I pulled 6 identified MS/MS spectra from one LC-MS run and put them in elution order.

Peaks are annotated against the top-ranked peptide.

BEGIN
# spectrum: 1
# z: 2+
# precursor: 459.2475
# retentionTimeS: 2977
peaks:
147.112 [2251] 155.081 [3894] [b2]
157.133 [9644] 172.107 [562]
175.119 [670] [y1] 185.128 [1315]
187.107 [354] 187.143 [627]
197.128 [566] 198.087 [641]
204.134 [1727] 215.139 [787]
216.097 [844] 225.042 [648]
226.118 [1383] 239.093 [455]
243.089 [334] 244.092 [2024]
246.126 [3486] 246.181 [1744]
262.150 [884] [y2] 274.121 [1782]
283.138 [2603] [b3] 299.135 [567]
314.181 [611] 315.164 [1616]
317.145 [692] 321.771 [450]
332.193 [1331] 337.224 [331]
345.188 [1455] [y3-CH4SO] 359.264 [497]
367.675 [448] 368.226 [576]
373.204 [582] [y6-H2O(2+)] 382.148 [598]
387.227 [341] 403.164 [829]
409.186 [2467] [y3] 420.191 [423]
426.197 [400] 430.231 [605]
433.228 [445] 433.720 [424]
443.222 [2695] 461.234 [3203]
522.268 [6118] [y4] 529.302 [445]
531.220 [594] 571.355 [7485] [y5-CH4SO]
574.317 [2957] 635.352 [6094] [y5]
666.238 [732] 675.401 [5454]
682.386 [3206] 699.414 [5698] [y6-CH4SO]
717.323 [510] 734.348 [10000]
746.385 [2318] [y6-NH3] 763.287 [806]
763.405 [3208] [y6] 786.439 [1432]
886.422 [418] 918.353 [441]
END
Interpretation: GPQIIM[Oxidation]SR, very strong, 99%
Bonds covered: 6 of 7 | Source protein: Transcription termination/antitermination protein NusA (nusA, A0A150WBV4) | Organism: Bdellovibrio bacteriovorus

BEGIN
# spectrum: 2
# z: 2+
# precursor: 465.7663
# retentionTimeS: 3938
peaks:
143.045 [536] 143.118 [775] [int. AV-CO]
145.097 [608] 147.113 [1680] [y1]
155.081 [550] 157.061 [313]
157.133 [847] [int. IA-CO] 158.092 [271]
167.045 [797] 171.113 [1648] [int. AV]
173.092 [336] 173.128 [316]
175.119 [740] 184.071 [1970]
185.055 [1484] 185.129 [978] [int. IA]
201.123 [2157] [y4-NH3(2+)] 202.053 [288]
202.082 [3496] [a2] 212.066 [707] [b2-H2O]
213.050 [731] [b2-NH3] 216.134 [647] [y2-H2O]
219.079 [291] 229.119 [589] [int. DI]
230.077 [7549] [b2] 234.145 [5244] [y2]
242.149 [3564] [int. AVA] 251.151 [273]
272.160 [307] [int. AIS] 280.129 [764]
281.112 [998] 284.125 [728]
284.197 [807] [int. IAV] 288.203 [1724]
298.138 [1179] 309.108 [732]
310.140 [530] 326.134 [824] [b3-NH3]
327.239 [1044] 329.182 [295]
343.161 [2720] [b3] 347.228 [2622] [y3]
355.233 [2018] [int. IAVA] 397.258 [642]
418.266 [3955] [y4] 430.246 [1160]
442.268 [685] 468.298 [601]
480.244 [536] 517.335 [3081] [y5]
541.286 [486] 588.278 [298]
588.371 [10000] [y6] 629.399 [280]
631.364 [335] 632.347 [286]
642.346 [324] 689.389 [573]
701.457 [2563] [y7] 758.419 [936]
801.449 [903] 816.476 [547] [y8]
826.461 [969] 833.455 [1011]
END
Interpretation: NDIAVAISK, very strong, 99%
Bonds covered: 8 of 8 | Source protein: FAD-binding oxidoreductase (B9G79_04805, A0A1Z3N646) | Organism: Bdellovibrio bacteriovorus

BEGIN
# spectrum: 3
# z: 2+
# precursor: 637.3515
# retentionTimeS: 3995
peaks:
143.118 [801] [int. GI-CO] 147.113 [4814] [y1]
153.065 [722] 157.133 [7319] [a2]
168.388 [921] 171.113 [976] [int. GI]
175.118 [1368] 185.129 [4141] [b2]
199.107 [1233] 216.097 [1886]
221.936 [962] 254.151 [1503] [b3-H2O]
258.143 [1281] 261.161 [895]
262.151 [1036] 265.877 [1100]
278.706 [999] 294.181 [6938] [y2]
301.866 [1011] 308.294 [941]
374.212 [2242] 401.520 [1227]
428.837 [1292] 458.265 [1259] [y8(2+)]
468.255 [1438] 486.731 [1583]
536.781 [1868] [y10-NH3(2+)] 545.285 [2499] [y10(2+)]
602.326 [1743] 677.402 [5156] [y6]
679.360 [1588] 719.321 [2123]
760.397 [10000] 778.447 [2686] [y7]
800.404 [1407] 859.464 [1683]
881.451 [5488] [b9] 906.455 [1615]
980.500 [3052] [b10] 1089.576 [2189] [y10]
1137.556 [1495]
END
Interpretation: ALSSHTGINVFK, very strong, 98%
Bonds covered: 7 of 11 | Source protein: Putative Flp pilus-assembly TadG-like N-terminal domain-containing protein (Bd0148, Q6MRD9) | Organism: Bdellovibrio bacteriovorus

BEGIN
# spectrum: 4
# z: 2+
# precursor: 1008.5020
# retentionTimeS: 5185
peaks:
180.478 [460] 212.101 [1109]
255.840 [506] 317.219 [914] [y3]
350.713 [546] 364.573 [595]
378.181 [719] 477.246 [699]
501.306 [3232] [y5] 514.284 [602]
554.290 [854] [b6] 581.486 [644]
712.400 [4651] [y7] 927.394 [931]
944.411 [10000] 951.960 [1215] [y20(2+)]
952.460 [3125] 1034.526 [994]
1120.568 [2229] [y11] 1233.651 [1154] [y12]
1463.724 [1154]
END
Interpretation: IPTGNAGGDLSGTYPNPSVAK, strong, 90%
Bonds covered: 7 of 20 | Source protein: Peptidase S74 domain-containing protein (Bd2088, Q6MLC4) | Organism: Bdellovibrio bacteriovorus

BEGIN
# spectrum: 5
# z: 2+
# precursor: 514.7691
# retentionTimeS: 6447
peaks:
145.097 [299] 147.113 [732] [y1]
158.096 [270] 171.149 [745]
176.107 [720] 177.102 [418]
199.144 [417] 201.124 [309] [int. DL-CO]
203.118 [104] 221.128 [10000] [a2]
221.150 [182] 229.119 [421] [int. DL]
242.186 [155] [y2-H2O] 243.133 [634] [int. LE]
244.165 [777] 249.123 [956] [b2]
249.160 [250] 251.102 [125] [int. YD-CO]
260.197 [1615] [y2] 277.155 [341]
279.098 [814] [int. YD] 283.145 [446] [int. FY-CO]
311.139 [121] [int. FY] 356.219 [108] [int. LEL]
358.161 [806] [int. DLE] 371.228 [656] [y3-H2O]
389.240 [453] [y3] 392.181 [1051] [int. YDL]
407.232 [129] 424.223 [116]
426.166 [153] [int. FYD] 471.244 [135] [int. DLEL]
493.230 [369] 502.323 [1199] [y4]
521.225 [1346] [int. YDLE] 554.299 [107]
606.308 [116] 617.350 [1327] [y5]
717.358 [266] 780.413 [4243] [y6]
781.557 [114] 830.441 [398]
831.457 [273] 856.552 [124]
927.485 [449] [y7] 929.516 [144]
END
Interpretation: TFYDLELK, very strong, 99%
Bonds covered: 7 of 7

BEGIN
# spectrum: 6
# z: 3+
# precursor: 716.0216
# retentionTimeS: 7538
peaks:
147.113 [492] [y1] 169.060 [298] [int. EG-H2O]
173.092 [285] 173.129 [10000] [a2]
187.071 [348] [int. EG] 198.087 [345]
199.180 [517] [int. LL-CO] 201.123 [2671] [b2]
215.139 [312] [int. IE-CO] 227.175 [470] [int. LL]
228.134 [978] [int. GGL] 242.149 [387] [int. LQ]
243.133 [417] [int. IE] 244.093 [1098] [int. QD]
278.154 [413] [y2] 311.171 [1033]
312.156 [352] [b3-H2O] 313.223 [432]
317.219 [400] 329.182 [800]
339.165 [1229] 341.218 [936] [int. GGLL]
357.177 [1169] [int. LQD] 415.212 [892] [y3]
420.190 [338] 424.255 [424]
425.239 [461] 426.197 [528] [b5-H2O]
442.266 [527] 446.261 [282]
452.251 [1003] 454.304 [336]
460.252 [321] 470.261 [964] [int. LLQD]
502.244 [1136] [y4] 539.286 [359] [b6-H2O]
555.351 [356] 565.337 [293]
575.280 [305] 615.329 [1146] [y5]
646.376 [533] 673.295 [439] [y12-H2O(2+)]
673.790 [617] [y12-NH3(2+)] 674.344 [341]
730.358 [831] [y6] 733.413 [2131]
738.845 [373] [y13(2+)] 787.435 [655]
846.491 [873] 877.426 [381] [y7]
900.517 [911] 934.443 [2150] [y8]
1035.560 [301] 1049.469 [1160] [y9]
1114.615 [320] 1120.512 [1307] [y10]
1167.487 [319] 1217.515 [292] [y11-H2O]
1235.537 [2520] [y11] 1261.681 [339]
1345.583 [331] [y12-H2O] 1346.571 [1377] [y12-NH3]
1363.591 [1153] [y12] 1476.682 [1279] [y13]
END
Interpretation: SIEGGLLLQDADGFDLSHMK, very strong, 99%
Bonds covered: 14 of 19 | Source protein: Bifunctional purine biosynthesis protein PurH (purH, Q6MIZ2) | Organism: Bdellovibrio bacteriovorus

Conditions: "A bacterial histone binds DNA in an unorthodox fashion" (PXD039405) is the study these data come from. Conditions of this sample: organism: Bdellovibrio bacteriovorus; material: cells; extract: whole cell extract; method: Q Exactive, HCD, 120 min gradient. Protease for the digest: trypsin. Fragment ions were generated by HCD.